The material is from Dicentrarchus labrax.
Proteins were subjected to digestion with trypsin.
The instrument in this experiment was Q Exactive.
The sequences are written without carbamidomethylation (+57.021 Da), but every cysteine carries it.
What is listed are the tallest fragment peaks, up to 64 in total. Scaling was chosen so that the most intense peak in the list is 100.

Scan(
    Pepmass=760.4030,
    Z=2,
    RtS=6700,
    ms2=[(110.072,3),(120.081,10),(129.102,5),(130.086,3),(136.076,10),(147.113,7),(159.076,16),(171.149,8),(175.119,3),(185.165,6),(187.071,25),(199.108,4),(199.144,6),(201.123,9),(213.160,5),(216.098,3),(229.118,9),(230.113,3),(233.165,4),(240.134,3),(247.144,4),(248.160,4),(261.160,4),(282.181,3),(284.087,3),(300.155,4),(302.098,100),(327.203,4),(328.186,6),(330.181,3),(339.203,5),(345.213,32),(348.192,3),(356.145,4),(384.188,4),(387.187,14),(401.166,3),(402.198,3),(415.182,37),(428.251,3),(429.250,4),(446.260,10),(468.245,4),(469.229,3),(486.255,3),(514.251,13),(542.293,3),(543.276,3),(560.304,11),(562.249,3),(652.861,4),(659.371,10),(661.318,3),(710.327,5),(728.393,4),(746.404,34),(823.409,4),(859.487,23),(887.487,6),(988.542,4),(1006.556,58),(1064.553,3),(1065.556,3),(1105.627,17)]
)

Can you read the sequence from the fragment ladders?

A neutral mass of 1518.791 Da follows from the precursor at m/z 760.4030 with charge 2+.

The y series goes from the C-terminus, and its starting value is water plus a proton (19.018):
y1 147.113: +128.095 = K
y2 248.160: +101.047 = T
y3 345.213: +97.053 = P
y4 446.260: +101.047 = T
y5 560.304: +114.044 = N
y6 659.371: +99.067 = V
y7 746.404: +87.033 = S
y8 859.487: +113.083 = L/I
y9 1006.556: +147.069 = F
y10 1105.627: +99.071 = V
What is left from the last y ion to MH+: 414.17 = a gap, not read here

b fragments, read from the N-terminus, starting with one proton (1.007):
b ion 187.071: +186.064 = a gap (could be W, or A + D, or E + G, in either order)
b ion 302.098: +115.027 = D
b ion 415.182: +113.084 = L/I
b ion 514.251: +99.069 = V
b ion 661.318: +147.067 = F

The steps fix <gap 186.064>DLVFLSVNTPTK, where a mass stands for residues that they leave open. Any L could be I.

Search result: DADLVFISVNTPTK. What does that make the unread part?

- DA: calculated 186.064, observed 186.064
Total: 1518.793 Da calculated, 1518.791 Da from the precursor.

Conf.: 99%
Ions assigned:
* 147.113 = y1
* 248.160 = y2
* 345.213 = y3
* 446.260 = y4
* 560.304 = y5
* 659.371 = y6
* 746.404 = y7
* 859.487 = y8
* 1006.556 = y9
* 1105.627 = y10
* 187.071 = b2
* 302.098 = b3
* 415.182 = b4
* 514.251 = b5
* 661.318 = b6
* 129.102 = y1-H2O
* 130.086 = y1-NH3
* 327.203 = y3-H2O
* 328.186 = y3-NH3
* 428.251 = y4-H2O
* 542.293 = y5-H2O
* 543.276 = y5-NH3
* 728.393 = y7-H2O
* 988.542 = y9-H2O
* 284.087 = b3-H2O
* 159.076 = a2
* 387.187 = a4
* 486.255 = a5
* 185.165 = internal-LV-CO
* 199.108 = internal-TP
* 201.123 = internal-IS
* 213.160 = internal-LV
* 216.098 = internal-NT
* 229.118 = internal-DL
* 233.165 = internal-FI-CO
* 247.144 = internal-VF
* 261.160 = internal-FI
* 300.155 = internal-ADL
* 330.181 = internal-FIS-H2O
* 348.192 = internal-FIS
* 402.198 = internal-SVNT
* 120.081 = imm(F)